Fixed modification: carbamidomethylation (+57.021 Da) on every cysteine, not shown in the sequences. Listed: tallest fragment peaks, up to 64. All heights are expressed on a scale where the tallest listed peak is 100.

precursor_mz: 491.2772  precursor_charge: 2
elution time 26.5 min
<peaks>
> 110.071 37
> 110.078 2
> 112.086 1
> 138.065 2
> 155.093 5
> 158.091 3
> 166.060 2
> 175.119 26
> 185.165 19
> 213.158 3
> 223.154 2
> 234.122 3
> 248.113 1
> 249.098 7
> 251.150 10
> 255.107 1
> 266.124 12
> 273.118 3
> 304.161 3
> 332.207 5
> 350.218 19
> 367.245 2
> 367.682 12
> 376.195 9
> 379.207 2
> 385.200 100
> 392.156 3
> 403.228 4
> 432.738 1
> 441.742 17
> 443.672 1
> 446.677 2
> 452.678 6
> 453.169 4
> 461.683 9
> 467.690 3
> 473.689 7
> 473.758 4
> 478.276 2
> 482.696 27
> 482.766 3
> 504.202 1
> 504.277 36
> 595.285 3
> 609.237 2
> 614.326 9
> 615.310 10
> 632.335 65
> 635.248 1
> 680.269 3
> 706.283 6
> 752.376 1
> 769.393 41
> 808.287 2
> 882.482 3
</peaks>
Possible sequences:
1. VLHQTVER [secure]
Formula: C42H72N14O13; Theoretical neutral mass: 980.5403 Da; Mass error: -0.5 ppm; Bond coverage: 7 of 7; Protein match: U6 snRNA-associated Sm-like protein LSm1 (LSM1, O15116); Residues: 42-49; Taxon: Homo sapiens; Order not shown by the fragments: none
Fragment annotation: {"y1": 175.119, "y2": 304.161, "y3": 403.228, "y4": 504.277, "y5": 632.335, "y6": 769.393, "y6 2+": 385.200, "y7": 882.482, "y7 2+": 441.742, "b2": 213.158, "b3": 350.218, "b4": 478.276, "y1-NH3": 158.091, "y5-H2O": 614.326, "y5-NH3": 615.310, "y6-H2O 2+": 376.195, "y7-H2O 2+": 432.738, "b3-H2O": 332.207, "a2": 185.165, "prec-NH3 2+": 482.766, "int. LH-CO": 223.154, "int. LH": 251.150, "int. HQ": 266.124, "int. LHQ": 379.207, "imm. H": 110.071, "imm. R-NH3": 112.086}

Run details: Taxon: Homo sapiens. Fragmentation: HCD.